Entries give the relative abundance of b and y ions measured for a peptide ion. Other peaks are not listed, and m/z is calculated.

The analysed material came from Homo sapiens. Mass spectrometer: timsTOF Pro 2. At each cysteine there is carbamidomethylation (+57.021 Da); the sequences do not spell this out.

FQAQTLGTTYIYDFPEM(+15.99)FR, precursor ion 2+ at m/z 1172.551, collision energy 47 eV
276.134 90 b2
576.278 57 b5
598.265 66 y4
689.362 100 b6
695.318 72 y5
746.383 45 b7
842.387 66 y6
847.431 63 b8
957.413 29 y7
1120.477 26 y8
1224.626 57 b11
1396.624 59 y10

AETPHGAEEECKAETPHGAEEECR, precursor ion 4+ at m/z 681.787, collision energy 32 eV
335.150 93 y2
536.246 27 b5
542.727 52 y9++
593.251 39 y10++
593.268 28 b6
657.773 13 y11++
664.305 28 b7
793.315 100 y6
793.348 10 b8
820.846 57 b15++
850.336 39 y7
922.390 21 b9
1051.433 31 b10
1084.448 23 y9
1094.947 56 y19++

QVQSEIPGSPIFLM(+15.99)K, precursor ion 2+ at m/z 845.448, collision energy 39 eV
228.134 45 b2
294.148 52 y2
356.193 48 b3
407.232 39 y3
443.225 34 b4
554.301 74 y4
572.267 81 b5
667.385 40 y5
685.352 54 b6
764.438 54 y6
782.404 15 b7
851.470 36 y7
908.491 21 y8
926.458 34 b9
1005.544 100 y9
1118.628 36 y10
1247.670 43 y11
1334.702 21 y12
1462.761 36 y13

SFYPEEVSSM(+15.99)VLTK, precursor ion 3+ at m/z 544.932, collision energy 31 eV
235.108 44 b2
248.160 41 y2
391.210 76 y7++
398.171 60 b3
460.313 40 y4
495.224 50 b4
607.348 40 y5
618.313 100 y11++
624.266 43 b5
694.380 36 y6
753.309 62 b6
781.412 23 y7
880.481 37 y8
1009.523 47 y9
1138.566 29 y10

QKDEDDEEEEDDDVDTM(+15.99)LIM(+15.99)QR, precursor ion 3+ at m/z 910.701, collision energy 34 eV
450.213 41 y3
520.249 59 y8++
563.297 48 y4
796.771 100 b13++
823.416 36 y6
989.369 33 b8
1039.491 15 y8
1140.945 37 b19++
1278.492 45 b21++

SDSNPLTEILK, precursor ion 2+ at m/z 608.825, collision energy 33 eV
260.197 14 y2
290.098 19 b3
404.141 43 b4
501.194 14 b5
502.324 40 y4
603.371 13 y5
614.278 26 b6
716.455 19 y6
813.508 100 y7
844.368 6 b8
927.551 6 y8
1014.583 13 y9
1129.610 12 y10

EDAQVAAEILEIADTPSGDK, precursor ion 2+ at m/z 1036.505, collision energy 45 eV
319.161 48 y3
444.173 100 b4
503.246 34 y5
543.241 18 b5
604.294 38 y6
614.278 42 b6
685.315 22 b7
719.321 71 y7
790.358 11 y8
814.358 61 b8
903.442 23 y9
927.442 75 b9
1032.484 26 y10
1040.526 43 b10
1145.568 39 y11
1169.568 29 b11
1258.652 30 y12
1282.652 38 b12
1458.732 3 y14
1529.769 8 y15

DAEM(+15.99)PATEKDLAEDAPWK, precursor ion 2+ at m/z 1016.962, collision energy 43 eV
316.114 100 b3
333.192 97 y2
430.245 76 y3
501.282 88 y4
560.202 95 b5
616.309 84 y5
732.287 87 b7
745.352 67 y6
861.329 78 b8
929.473 30 y8
989.424 83 b9
1104.451 50 b10

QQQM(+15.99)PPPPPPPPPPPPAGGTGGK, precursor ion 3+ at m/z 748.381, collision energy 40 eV
385.183 34 b3
468.251 50 y11++
476.246 23 y6
516.777 30 y12++
532.218 31 b4
547.283 22 y7
565.304 29 y13++
613.830 37 y14++
629.271 17 b5
644.336 28 y8
662.356 100 y15++
710.883 34 y16++
726.324 12 b6
741.389 27 y9
759.409 25 y17++
838.442 19 y10
856.462 30 y19++
920.429 55 b8
935.495 24 y11
1017.482 22 b9
1032.547 20 y12
1114.535 9 b10
1129.600 25 y13
1226.653 16 y14
1323.706 27 y15

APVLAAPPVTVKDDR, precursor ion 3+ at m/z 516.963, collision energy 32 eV
268.166 24 b3
290.146 39 y2
381.250 42 b4
405.173 48 y3
452.287 22 b5
465.256 41 y8++
513.783 100 y9++
523.324 34 b6
533.268 56 y4
549.301 25 y10++
620.377 34 b7
632.336 39 y5
690.896 25 y13++
733.384 67 y6
816.498 17 b9
832.452 51 y7
929.505 64 y8
1026.558 53 y9
1097.595 10 y10
1168.632 14 y11

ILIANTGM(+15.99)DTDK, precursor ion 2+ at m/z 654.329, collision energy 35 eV
227.175 100 b2
783.319 31 y7
830.444 45 b8
897.362 24 y8
968.399 44 y9
1081.483 30 y10

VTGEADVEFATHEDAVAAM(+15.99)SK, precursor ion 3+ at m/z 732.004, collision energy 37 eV
347.184 35 y7++
381.180 59 y3
387.187 78 b4
452.217 62 y4
523.254 86 y5
537.748 43 y10++
573.251 35 b6
623.790 60 y12++
693.360 39 y7
761.846 41 y14++
808.387 39 y8
836.378 30 b16++
868.893 69 y16++
904.412 40 y17++
937.430 9 y9
948.431 24 b9
997.444 100 y19++
1047.968 36 y20++
1074.488 49 y10
1175.536 20 y11

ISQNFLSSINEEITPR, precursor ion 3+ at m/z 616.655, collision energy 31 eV
272.172 43 y2
373.219 100 y3
486.303 54 y4
590.293 54 b5
615.346 66 y5
703.377 52 b6
744.389 40 y6
858.432 58 y7
877.441 31 b8
1058.548 17 y9
1145.580 31 y10

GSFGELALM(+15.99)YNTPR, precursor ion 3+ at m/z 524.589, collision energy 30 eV
272.172 91 y2
373.219 84 y3
399.184 82 y6++
487.262 74 y4
640.819 31 y11++
650.326 100 y5
662.314 58 b7
714.353 69 y12++
775.398 48 b8
797.361 67 y6
910.445 76 y7
981.482 47 y8